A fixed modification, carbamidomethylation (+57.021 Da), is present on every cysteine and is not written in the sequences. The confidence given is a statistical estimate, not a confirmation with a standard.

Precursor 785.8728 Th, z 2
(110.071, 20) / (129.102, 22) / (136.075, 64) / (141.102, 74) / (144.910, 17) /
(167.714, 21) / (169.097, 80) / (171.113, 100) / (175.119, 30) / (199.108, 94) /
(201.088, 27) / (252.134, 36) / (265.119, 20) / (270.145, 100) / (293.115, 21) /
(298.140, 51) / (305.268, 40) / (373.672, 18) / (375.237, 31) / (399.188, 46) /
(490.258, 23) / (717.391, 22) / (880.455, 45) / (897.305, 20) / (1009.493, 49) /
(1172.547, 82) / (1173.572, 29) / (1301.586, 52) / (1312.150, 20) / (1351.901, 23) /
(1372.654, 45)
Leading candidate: TPAEYEYNIDVTR
Probability correct: 99%
PTMs: none; Monoisotopic mass: 1569.7311 Da; Precursor mass error: -0.0 ppm; Explained intensity: 82%; Cleavages seen: 9 of 12; From protein: Fructose-1,6-bisphosphate aldolase (fba, Q0KE54); Location: 114-126; Protein's organism: Cupriavidus necator
Identified fragments: 171.113 -> a2, 270.145 -> b3, 199.108 -> b2, 1172.547 -> y9, 169.097 -> PA internal, 141.102 -> PA-CO internal, 136.075 -> imm Y, 1301.586 -> y10, 298.140 -> PAE internal, 1009.493 -> y8, 399.188 -> b4, 1372.654 -> y11, 880.455 -> y7, 252.134 -> b3-H2O, 375.237 -> y3, 175.119 -> y1, 201.088 -> AE internal, 490.258 -> y4, 717.391 -> y6, 293.115 -> EY internal, 265.119 -> EY-CO internal

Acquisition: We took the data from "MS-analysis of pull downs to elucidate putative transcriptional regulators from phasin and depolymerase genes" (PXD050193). The sample was obtained from Cupriavidus necator H16. Proteolysis was carried out with trypsin. MS instrument: Q Exactive HF. Peaks come from MaxQuant's processed lists, in which most multiply charged fragments are given as 1+.